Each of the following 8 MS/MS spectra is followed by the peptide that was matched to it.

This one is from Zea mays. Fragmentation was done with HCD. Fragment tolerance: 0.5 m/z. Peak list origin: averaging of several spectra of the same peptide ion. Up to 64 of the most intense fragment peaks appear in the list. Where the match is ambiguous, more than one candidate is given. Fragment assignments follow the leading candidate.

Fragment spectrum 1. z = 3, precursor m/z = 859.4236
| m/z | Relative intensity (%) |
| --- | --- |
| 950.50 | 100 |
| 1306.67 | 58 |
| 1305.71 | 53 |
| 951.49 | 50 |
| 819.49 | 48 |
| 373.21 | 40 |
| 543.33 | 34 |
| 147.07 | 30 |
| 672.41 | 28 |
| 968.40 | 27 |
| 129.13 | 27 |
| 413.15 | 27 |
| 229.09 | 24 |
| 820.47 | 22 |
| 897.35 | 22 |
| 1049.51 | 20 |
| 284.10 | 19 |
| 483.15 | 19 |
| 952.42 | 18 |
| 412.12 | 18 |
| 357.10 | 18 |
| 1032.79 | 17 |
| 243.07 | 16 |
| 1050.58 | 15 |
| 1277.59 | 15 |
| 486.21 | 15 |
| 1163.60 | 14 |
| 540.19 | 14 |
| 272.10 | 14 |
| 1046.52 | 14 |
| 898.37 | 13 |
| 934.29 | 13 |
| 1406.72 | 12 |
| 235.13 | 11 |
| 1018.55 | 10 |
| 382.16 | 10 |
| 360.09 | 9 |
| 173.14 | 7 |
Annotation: 147.07 (y1) | 373.21 (y3) | 543.33 (y5) | 272.10 (y5++) | 672.41 (y6) | 819.49 (y7) | 950.50 (y8) | 1049.51 (y9) | 1163.60 (y10) | 1277.59 (y11) | 1406.72 (y12) | 357.10 (b3) | 486.21 (b4) | 897.35 (b7) | 968.40 (b8) | 129.13 (y1-H2O) | 243.07 (y2-NH3) | 820.47 (y7 isotope) | 898.37 (b7 isotope) | 951.49 (y8 isotope) | 1050.58 (y9 isotope)
Proposed peptide: VWAETFYAMAENNVMFEGILLK (very strong, 99%)
Chemical formula: C120H178N26O33S2
Matched intensity: 63%
Residues whose order the peaks leave open: V1-A3, T5-Y7, M9-A10, G18-I19

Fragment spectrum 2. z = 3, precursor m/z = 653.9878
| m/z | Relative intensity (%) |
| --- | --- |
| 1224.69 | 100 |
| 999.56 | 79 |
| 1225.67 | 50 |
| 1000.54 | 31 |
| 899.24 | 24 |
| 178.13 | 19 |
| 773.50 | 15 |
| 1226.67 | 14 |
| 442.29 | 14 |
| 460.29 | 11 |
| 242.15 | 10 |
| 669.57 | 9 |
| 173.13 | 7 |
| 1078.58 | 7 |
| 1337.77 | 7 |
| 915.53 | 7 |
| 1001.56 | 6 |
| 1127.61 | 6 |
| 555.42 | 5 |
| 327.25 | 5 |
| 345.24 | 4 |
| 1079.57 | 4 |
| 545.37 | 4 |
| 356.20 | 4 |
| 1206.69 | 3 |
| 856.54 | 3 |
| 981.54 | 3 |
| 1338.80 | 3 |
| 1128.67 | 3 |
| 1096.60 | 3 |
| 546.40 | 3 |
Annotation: 773.50 (y6) | 999.56 (y8) | 1127.61 (y9) | 1224.69 (y10) | 1337.77 (y11) | 669.57 (y11++) | 899.24 (y16++) | 981.54 (y8-H2O) | 555.42 (y9-H2O++) | 1206.69 (y10-H2O) | 1000.54 (y8 isotope) | 1128.67 (y9 isotope) | 1225.67 (y10 isotope) | 1338.80 (y11 isotope)
Proposed peptide: YSDGSLIPKPEYWGGYK (strong, 90%)
Chemical formula: C93H130N20O27
Matched intensity: 73%
Residues whose order the peaks leave open: S2-L6, P10-E11, Y12-K17

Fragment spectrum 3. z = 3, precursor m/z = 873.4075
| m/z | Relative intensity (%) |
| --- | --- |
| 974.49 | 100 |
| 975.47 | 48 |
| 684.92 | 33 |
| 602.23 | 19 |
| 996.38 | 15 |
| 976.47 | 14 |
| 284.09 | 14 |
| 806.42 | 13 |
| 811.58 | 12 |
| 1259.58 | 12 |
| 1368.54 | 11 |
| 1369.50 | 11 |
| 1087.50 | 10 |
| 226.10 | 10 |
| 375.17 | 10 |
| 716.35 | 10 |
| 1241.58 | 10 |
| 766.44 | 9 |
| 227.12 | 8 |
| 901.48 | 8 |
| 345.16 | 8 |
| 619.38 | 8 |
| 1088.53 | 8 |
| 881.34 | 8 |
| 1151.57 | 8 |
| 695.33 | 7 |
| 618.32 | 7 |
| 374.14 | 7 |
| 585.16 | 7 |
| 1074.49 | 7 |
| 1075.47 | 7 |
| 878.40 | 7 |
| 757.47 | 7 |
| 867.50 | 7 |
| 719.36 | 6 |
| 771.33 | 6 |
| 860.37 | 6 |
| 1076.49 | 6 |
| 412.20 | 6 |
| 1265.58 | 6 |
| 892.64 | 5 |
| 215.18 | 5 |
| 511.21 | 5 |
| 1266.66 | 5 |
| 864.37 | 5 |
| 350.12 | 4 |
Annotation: 719.36 (y6) | 806.42 (y7) | 974.49 (y9) | 1087.50 (y10) | 284.09 (b2) | 412.20 (b3) | 695.33 (b6) | 881.34 (b8) | 996.38 (b9) | 1368.54 (b13) | 684.92 (b13++) | 766.44 (b14++) | 864.37 (b8-NH3) | 618.32 (b12-H2O++) | 757.47 (b14-H2O++) | 811.58 (y23+++ or y15++) | 867.50 (prec-H2O+++) | 975.47 (y9 isotope) | 1088.53 (y10 isotope) | 1369.50 (b13 isotope)
Proposed peptide: WPKPDADADADADYLPASDC[Carbamidomethyl]AIIK (strong, 90%)
Chemical formula: C115H172N28O40S
Matched intensity: 62%
Residues whose order the peaks leave open: W1-P2, P4-A6, D7-A8, A10-D13, P16-A17, D19-K24

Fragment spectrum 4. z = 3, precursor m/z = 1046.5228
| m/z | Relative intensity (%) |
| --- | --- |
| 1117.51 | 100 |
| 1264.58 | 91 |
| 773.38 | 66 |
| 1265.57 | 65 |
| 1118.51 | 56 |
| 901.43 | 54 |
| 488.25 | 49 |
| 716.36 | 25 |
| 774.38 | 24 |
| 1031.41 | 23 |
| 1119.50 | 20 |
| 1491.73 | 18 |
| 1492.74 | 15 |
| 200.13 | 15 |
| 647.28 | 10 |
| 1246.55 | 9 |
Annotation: 488.25 (y4) | 716.36 (y6) | 773.38 (y7) | 901.43 (y8) | 1117.51 (y10) | 1264.58 (y11) | 1491.73 (y13) | 1246.55 (y23++ or y11-H2O) | 774.38 (y7 isotope) | 1118.51 (y10 isotope) | 1265.57 (y11 isotope) | 1492.74 (y13 isotope)
Proposed peptide: VYVGNLSWGVDNSALANLFSEQGEVLEAR (strong, 90%)
Chemical formula: C139H213N37O46
Matched intensity: 89%
Residues whose order the peaks leave open: V1-A16, N17-L18, S20-E21, E24-V25, L26-R29

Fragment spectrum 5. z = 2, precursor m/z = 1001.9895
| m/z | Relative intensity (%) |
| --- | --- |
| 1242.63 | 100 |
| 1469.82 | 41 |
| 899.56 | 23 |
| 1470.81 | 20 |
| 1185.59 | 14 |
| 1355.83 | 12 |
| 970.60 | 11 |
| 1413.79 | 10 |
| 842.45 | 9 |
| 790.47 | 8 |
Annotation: 842.45 (y8) | 899.56 (y9) | 970.60 (y10) | 1185.59 (y13) | 1242.63 (y14) | 1355.83 (y15) | 1469.82 (y17) | 790.47 (a9) | 1470.81 (y17 isotope)
Proposed peptide: YIGSLGGIGASGAGSSSSYSPK (strong, 90%)
Chemical formula: C86H135N23O32
Matched intensity: 96%
Residues whose order the peaks leave open: Y1-L5, A10-G12, S15-K22

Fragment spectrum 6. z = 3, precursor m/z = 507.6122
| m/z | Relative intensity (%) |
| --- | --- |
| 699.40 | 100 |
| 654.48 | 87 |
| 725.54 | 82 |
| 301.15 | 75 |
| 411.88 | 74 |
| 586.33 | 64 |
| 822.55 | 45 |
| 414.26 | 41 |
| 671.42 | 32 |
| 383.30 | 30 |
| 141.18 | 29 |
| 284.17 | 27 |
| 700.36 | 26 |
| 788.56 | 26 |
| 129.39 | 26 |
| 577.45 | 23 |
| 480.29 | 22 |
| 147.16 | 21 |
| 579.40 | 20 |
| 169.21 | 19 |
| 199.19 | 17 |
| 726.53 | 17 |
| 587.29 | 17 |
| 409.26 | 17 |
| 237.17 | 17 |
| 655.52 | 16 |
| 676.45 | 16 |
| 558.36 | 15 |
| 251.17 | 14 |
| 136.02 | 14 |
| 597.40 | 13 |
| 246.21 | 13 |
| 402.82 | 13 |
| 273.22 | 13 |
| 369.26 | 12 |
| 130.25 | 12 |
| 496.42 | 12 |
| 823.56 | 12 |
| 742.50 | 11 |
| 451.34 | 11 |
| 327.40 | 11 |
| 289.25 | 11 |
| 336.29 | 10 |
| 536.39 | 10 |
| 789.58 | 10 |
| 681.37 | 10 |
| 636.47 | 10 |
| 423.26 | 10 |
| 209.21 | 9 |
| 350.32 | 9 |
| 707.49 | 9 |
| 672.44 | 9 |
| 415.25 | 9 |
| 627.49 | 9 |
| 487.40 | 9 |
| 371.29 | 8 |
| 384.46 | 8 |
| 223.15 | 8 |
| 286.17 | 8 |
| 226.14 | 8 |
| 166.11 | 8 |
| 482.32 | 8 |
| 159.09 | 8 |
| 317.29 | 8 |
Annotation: 147.16 (y1) | 246.21 (y2) | 383.30 (y3) | 496.42 (y4) | 597.40 (y5) | 654.48 (y6) | 725.54 (y7) | 822.55 (y8) | 411.88 (y8++) | 301.15 (b2) | 414.26 (b3) | 586.33 (b5) | 699.40 (b6) | 350.32 (b6++) | 579.40 (y5-H2O) | 636.47 (y6-H2O) | 681.37 (b6-H2O) | 273.22 (a2) | 558.36 (a5) | 384.46 (y3 isotope) | 415.25 (b3 isotope) | 587.29 (b5 isotope) | 655.52 (y6 isotope) | 700.36 (b6 isotope) | 726.53 (y7 isotope) | 823.56 (y8 isotope)
Proposed peptide: YHIN[Deamidated]GLPAGTIHVK (very strong, 99%)
Chemical formula: C70H109N19O19
Matched intensity: 61%
Residues whose order the peaks leave open: Y1-H2, N4-G5

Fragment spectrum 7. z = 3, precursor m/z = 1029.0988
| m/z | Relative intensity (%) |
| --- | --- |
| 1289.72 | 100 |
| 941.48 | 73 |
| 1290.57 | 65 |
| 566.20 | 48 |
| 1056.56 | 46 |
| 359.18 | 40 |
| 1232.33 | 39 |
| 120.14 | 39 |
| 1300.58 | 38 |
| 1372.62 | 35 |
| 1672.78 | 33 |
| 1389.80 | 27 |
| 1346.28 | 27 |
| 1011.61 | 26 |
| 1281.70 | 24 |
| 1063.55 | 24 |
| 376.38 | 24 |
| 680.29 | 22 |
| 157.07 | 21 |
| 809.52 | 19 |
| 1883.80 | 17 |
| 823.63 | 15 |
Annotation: 566.20 (y4) | 941.48 (y7) | 1056.56 (y8) | 1672.78 (y14) | 1232.33 (y21++) | 1289.72 (y22++) | 1346.28 (y23++) | 157.07 (y1-H2O) | 809.52 (y6-NH3) | 1883.80 (b18-NH3) | 1300.58 (y10 or b12) | 1389.80 (y24++ or b25-H2O++) | 120.14 (imm. F)
Proposed peptide: YGSSIDEEGQHPLADDADEDDFLFEDR (strong, 90%)
Chemical formula: C131H185N33O54
Matched intensity: 66%
Residues whose order the peaks leave open: Y1-S4, E7-L13, A14-E19, D21-L23, F24-R27

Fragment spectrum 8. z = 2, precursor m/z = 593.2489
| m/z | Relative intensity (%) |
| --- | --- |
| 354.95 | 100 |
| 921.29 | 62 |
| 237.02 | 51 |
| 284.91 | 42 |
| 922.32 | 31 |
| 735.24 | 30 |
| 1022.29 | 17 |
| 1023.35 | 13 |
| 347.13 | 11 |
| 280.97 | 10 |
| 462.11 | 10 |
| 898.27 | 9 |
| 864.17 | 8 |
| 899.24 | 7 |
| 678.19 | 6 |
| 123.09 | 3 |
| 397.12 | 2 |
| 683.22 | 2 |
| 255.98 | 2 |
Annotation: 347.13 (y3) | 462.11 (y4) | 678.19 (y6) | 735.24 (y7) | 864.17 (y8) | 921.29 (y9) | 1022.29 (y10) | 237.02 (a2) | 922.32 (y9 isotope) | 1023.35 (y10 isotope)
Proposed peptide: YTGEGESDEAK (very strong, 99%)
Chemical formula: C48H72N12O23
Matched intensity: 58%
Residues whose order the peaks leave open: E6-S7, E9-K11